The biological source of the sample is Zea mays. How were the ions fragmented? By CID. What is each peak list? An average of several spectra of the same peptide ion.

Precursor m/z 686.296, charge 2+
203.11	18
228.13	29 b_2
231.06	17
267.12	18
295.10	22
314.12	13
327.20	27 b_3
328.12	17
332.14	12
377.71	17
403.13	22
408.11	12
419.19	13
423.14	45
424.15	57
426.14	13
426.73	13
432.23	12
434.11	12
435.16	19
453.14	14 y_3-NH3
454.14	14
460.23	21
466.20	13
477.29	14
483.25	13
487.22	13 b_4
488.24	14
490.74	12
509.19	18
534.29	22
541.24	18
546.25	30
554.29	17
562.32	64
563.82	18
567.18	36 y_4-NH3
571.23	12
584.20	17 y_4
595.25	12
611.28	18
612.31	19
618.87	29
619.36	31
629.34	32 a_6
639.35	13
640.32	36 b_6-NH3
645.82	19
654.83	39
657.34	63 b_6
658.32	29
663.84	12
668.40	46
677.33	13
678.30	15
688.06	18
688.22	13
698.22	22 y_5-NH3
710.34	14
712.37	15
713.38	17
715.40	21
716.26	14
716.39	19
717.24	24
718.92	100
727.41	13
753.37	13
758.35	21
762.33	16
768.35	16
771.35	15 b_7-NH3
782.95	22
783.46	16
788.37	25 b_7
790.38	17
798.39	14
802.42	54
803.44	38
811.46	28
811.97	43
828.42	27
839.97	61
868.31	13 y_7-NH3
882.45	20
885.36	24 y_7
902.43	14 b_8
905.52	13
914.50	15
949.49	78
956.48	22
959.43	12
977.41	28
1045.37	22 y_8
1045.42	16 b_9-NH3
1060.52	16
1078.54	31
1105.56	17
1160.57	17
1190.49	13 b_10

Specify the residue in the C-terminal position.
Tyrosine, Y.

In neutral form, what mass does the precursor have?
First m/z − 1.00728, then × 2: 1370.577 Da.

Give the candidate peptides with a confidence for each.
LNVC(+57.02)GLMNC(+57.02)QY
How sure: secure, 99%

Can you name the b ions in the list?
b2, b3, b4, b6, b7, b8 and b10.

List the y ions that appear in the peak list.
y4, y7 and y8.

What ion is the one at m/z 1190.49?
The peak at m/z 1190.49 is the ion b_10, which here means the first 10 residues (LNVCGLMNCQ), charge 1+.